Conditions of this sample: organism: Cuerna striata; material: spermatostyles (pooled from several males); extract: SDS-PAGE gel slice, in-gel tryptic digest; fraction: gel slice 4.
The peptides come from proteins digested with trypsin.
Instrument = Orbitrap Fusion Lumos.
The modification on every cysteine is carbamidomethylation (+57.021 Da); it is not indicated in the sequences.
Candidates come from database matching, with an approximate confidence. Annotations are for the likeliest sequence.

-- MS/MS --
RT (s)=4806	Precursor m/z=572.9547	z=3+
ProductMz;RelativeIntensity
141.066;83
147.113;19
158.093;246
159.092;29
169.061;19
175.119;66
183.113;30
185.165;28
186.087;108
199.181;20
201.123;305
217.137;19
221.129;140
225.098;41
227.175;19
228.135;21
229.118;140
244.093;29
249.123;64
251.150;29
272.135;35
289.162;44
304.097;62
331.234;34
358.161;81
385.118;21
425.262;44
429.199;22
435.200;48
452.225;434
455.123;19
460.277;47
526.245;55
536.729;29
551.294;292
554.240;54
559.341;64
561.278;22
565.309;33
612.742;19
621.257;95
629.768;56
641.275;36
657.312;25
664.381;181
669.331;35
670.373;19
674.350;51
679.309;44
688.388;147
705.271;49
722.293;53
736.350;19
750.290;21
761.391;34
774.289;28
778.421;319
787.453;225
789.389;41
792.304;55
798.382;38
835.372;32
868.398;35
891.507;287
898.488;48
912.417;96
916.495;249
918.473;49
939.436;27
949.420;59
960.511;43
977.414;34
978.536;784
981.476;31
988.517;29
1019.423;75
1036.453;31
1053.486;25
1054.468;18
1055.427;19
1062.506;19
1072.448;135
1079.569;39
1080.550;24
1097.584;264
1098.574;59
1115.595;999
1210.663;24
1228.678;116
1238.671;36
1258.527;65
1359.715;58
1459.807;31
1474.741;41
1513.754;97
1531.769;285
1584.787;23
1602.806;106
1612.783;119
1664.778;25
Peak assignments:
y1 175.119
y2 289.162
y3 452.225
y4 551.294
y5 664.381
y6 778.421
y7 891.507
y8 978.536
y9 1115.595
y10 1228.678
y11 1359.715
y12 1474.741
y13 1531.769
y14 1602.806
b2 186.087
b9 939.436
b10 1053.486
y2-NH3 272.135
y3-NH3 435.200
y6-NH3 761.391
y9-H2O 1097.584
y9-NH3 1098.574
y10-H2O 1210.663
y13-H2O 1513.754
y14-H2O 1584.787
b2-NH3 169.061
b3-H2O 225.098
b7-NH3 722.293
b10-NH3 1036.453
a2 158.093
int SL-H2O 183.113
int SL 201.123
int LN 228.135
int AGD 244.093
int IH 251.150
int GDM 304.097
Best candidate: NAGDMIHSLNLVYNR - 0.99
Mods: none
Molecular formula: C73H117N23O23S
Calculated mass: 1715.8413 Da
Mass error: +0.5 ppm
Matched intensity: 62%
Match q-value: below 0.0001
Source protein: ATP synthase subunit gamma (g.2178, A0A1B6EJI0)
Protein positions: 238-252
Observed mass: 1715.842 Da
Residues the ladder does not order: none
Probable second peptide in the scan: DLEVEVEALK/2 at m/z 572.81, with y1 147.113, b2 229.118, y3 331.234, b3 358.161, y4 460.277, y5 559.341, y6 688.388, y7 787.453, y8 916.495